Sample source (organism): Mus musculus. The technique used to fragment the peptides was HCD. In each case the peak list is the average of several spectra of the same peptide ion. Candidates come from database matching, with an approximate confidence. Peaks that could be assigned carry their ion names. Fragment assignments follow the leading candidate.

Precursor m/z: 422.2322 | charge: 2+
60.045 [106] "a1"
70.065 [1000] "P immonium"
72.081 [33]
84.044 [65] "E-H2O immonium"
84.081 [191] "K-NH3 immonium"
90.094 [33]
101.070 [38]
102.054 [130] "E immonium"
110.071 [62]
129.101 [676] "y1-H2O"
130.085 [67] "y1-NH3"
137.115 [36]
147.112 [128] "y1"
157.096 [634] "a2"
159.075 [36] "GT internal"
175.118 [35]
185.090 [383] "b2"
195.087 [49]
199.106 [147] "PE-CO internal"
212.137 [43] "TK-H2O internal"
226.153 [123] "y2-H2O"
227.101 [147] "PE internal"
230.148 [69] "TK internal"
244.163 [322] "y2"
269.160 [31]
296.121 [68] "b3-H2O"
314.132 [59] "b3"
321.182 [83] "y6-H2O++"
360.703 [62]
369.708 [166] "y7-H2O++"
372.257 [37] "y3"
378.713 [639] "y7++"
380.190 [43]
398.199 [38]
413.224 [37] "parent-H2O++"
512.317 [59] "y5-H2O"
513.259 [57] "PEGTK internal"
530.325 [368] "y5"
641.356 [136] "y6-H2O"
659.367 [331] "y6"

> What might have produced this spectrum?
SPEGTKPK
Est. probability: 0.99
Not ruled out: none close